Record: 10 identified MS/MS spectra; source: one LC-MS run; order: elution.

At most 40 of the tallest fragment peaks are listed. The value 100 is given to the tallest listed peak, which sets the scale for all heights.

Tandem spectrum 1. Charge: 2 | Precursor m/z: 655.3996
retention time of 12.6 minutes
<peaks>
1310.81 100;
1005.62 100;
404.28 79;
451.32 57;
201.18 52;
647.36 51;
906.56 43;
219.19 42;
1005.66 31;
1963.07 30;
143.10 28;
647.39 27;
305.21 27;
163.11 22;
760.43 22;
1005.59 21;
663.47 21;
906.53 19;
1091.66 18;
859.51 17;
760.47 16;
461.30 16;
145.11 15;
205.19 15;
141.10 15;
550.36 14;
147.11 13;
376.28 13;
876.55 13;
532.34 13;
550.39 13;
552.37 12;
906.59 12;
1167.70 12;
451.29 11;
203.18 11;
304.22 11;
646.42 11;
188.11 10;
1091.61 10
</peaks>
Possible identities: {"[iTRAQ8plex]-VGADIVK[iTRAQ8plex]": 0.99}
Annotation: 305.21 (tag ion), 376.28 (a1), 404.28 (b1), 451.32 (y1), 461.30 (b2), 532.34 (b3), 550.39 (y2), 646.42 (precursor-H2O++), 647.36 (b4), 663.47 (y3), 859.51 (b6), 906.56 (y6)

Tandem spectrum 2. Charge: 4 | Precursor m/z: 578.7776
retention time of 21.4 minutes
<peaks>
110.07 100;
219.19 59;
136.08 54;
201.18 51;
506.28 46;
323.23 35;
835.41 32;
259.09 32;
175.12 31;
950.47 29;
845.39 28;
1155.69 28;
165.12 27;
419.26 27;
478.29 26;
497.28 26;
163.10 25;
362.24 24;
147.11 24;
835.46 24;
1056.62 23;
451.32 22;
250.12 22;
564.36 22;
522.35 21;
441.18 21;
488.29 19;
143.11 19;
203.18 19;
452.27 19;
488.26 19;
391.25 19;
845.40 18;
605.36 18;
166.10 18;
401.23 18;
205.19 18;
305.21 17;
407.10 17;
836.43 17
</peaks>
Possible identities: {"[iTRAQ8plex]-GGSVQNYYMYHGGTNFGR": 0.90}
Annotation: 110.07 (imm(H)), 175.12 (y1), 305.21 (tag ion), 362.24 (b1), 419.26 (b2), 441.18 (int. NYY), 478.29 (a3), 488.29 (b3-H2O), 506.28 (b3), 605.36 (b4), 845.40 (y8)

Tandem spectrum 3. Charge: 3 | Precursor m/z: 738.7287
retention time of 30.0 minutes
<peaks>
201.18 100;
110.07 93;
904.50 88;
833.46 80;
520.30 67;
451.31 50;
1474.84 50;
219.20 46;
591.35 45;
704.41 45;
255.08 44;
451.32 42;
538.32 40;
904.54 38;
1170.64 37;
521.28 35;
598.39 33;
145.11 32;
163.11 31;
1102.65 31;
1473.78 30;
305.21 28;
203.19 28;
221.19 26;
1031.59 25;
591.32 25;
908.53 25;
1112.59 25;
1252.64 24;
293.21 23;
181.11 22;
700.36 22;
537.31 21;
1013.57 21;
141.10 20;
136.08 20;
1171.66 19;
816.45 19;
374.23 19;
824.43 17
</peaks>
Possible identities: {"[iTRAQ8plex]-SQALEAHAASFAQFK[iTRAQ8plex]": 0.99}
Annotation: 110.07 (imm(H)), 305.21 (tag ion), 451.32 (y1), 520.30 (b2), 521.28 (b7++), 591.35 (b3), 598.39 (y2), 700.36 (b11-H2O++), 704.41 (b4), 816.45 (b5-NH3), 833.46 (b5), 904.50 (b6), 1013.57 (y6-H2O), 1031.59 (y6), 1112.59 (b8), 1252.64 (b10-H2O)

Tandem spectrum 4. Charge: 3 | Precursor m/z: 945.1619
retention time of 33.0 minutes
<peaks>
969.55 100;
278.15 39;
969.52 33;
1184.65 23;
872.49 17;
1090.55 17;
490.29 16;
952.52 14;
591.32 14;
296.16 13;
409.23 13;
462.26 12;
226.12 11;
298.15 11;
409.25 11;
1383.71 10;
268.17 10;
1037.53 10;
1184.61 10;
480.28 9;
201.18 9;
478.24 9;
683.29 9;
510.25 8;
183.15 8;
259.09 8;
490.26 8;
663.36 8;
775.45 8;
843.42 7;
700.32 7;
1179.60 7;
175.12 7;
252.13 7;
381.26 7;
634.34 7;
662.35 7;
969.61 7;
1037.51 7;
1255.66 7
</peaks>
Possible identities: {"[Acetyl]-SAPPTLPQSTNTAAAGAASQPPIATPAFR": 0.90}
Annotation: 296.16 (y5++), 480.28 (int. PPIAT), 490.29 (y4), 591.32 (y5), 662.35 (y6), 775.45 (y7), 872.49 (y8), 952.52 (y9-NH3), 969.55 (y9), 1184.65 (y11), 1255.66 (y12), 1383.71 (y14)

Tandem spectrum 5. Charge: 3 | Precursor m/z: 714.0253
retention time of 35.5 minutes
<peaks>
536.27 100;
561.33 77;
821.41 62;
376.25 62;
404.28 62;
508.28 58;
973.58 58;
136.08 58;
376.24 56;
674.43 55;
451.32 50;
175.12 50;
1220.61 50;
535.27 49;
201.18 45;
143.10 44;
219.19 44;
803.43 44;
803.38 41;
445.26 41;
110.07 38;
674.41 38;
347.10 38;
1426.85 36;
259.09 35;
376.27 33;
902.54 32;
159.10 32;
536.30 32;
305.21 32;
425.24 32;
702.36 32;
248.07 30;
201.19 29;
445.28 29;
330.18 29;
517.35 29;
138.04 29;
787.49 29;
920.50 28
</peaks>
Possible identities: {"[iTRAQ8plex]-AC[Carbamidomethyl]PSTVSC[Carbamidomethyl]ADIITLATR": 0.99}
Annotation: 175.12 (y1), 305.21 (tag ion), 330.18 (y3-NH3), 347.10 (int. C[Carbamidomethyl]AD), 376.25 (b1), 508.28 (a2), 536.27 (b2), 561.33 (y5), 674.43 (y6), 702.36 (b4-H2O), 787.49 (y7), 821.41 (b5), 902.54 (y8), 973.58 (y9), 1220.61 (y11)

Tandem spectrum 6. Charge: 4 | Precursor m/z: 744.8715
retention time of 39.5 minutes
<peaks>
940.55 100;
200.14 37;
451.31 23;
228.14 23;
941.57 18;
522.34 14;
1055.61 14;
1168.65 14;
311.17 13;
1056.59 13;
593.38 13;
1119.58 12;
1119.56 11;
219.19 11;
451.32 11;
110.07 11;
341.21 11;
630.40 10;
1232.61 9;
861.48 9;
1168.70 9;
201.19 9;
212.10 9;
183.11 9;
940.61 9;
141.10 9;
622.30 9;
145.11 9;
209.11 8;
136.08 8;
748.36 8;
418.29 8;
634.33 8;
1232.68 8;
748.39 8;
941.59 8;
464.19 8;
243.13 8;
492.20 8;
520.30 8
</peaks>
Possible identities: {"[iTRAQ8plex]-SQNNLEELYLMNDGISEEAAK[iTRAQ8plex]": 0.90}
Annotation: 451.32 (y1), 520.30 (b2), 593.38 (y3), 748.39 (b4), 861.48 (b5), 1119.56 (b7)

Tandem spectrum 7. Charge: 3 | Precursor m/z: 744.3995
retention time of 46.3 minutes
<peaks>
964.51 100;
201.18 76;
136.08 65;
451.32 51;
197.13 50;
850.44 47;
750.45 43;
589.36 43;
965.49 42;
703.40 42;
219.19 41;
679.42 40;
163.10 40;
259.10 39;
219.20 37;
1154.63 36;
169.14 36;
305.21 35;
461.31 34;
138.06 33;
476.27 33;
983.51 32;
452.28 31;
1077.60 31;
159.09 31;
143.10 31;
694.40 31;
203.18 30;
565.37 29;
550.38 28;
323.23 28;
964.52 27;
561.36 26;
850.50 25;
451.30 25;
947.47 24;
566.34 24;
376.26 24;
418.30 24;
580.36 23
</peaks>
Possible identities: {"[iTRAQ8plex]-GNLNFNIADAFAVK[iTRAQ8plex]E": 0.99}
Annotation: 476.27 (b2), 561.36 (a3), 580.36 (y2), 589.36 (b3), 679.42 (y3), 703.40 (b4), 750.45 (y4), 947.47 (b6-NH3), 964.52 (b6), 1077.60 (b7), 1154.63 (y8)

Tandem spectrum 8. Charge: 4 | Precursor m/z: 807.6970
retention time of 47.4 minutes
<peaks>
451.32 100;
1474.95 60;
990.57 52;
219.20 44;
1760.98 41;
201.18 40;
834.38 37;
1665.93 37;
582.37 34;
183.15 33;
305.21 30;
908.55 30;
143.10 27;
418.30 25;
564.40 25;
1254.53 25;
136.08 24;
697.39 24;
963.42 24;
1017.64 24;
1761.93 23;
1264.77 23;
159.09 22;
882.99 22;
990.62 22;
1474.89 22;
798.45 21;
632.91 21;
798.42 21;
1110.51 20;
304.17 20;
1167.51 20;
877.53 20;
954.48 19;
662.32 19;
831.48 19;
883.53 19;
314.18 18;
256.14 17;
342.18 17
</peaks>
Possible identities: {"[iTRAQ8plex]-ILEATK[iTRAQ8plex]PIPPFPWDSETDMK[iTRAQ8plex]": 0.90}
Annotation: 159.09 (imm(W)), 305.21 (tag ion), 418.30 (b1), 451.32 (y1), 582.37 (y2), 632.91 (b6++), 697.39 (y3), 798.42 (y4), 908.55 (b11++), 1474.95 (b8)

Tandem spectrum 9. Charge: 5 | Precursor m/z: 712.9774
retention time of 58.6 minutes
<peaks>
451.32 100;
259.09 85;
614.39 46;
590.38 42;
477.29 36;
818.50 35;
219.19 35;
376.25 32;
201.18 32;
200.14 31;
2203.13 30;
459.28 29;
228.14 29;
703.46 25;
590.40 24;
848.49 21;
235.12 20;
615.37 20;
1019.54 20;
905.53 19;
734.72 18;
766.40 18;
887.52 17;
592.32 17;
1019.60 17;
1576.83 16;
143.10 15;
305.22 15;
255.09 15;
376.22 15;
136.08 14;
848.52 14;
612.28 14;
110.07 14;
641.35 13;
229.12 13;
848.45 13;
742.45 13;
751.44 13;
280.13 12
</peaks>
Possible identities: {"[iTRAQ8plex]-ATILDSNLNIVANELVHFDSELPHYK[iTRAQ8plex]": 0.90}
Annotation: 110.07 (imm(H)), 136.08 (imm(Y)), 229.12 (int. LD), 235.12 (int. PH), 376.22 (y3++), 376.25 (b1), 451.32 (y1), 459.28 (b2-H2O), 477.29 (b2), 590.38 (b3), 614.39 (y2), 703.46 (b4), 734.72 (y16+++), 751.44 (y3), 818.50 (b5), 848.49 (y4), 887.52 (b6-H2O), 905.53 (b6), 1576.83 (y10)

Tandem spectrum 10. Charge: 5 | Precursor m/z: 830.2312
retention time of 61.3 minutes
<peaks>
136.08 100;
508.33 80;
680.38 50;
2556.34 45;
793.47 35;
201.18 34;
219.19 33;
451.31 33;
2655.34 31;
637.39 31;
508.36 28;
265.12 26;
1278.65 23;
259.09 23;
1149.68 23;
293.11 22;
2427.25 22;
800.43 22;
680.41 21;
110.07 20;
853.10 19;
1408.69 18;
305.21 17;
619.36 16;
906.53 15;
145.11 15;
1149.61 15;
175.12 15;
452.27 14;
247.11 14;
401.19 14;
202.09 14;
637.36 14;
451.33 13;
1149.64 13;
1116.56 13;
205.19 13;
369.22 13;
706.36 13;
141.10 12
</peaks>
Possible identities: {"[iTRAQ8plex]-FLDILQDLHGEDLRETVQEVYELSAEYEGK[iTRAQ8plex]": 0.90}
Annotation: 110.07 (imm(H)), 136.08 (imm(Y)), 305.21 (tag ion), 451.31 (y1), 452.27 (b1), 508.33 (y2), 619.36 (y3-H2O), 637.39 (y3), 680.38 (b3), 793.47 (b4), 800.43 (y4), 1116.56 (b26+++), 1149.64 (b7), 1278.65 (b19++), 2427.25 (b18), 2556.34 (b19), 2655.34 (b20)

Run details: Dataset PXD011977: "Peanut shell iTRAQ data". The origin of the sample is Arachis hypogaea. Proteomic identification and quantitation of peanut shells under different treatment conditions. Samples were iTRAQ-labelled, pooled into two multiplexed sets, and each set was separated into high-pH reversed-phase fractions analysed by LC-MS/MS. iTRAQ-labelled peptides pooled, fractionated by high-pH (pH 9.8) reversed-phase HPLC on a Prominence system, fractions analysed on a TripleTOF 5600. Experimental condition: run type: fraction series; material: shell; extract: high-pH reversed-phase peptide fraction; itraq channels: mixed treatment conditions. Cleaved with trypsin. MS instrument: TripleTOF 5600.